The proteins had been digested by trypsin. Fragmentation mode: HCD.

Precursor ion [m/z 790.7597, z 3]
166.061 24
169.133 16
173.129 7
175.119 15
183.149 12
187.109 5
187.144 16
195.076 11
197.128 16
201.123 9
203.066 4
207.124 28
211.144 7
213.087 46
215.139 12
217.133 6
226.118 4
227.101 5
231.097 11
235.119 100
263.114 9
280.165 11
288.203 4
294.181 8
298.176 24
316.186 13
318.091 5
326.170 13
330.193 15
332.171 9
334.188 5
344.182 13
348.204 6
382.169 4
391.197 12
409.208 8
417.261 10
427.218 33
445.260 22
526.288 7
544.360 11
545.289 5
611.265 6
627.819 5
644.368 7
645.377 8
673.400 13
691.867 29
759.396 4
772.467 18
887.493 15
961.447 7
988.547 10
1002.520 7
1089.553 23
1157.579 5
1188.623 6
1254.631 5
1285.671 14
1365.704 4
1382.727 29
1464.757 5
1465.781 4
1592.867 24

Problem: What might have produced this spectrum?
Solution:
1. [+42.0106]-STLTVPHPLPPVSDDVEQLRK	0.99

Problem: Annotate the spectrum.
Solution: 235.119: internal-PH; 213.087: b2-H2O; 427.218: b4-H2O; 1382.727: y12; 691.867: y12^2+; 207.124: internal-PH-CO; 298.176: internal-TVP; 1592.867: y14; 1089.553: y9; 772.467: y6; 169.133: internal-VP-CO; 187.144: internal-TL-CO; 197.128: internal-VP; 887.493: y7; 1285.671: y11; 326.170: b3-H2O; 673.400: y5; 344.182: b3; 316.186: a3; 183.149: internal-PL-CO; 215.139: internal-TL; 280.165: internal-TVP-H2O; 231.097: b2; 544.360: y4; 988.547: b9; 332.171: internal-PHP; 201.123: internal-TV; 294.181: internal-PPV; 1002.520: y8; 211.144: internal-PL; 526.288: b5-H2O; 173.129: internal-TV-CO; 1188.623: y10; 348.204: internal-HPL; 611.265: internal-PPVSDD; 318.091: internal-SDD; 334.188: internal-VPH; 187.109: internal-VS; 1365.704: y12-NH3; 1465.781: b14-H2O; 203.066: internal-SD

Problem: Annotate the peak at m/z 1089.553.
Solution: The peak at m/z 1089.553 is y9: the last 9 residues (SDDVEQLRK), charge 1+.

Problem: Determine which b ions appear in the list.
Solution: b2, b3 and b9.

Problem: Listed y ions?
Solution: y4, y5, y6, y7, y8, y9, y10, y11, y12 and y14.

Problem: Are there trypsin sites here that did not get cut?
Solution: 1 skipped, after R20.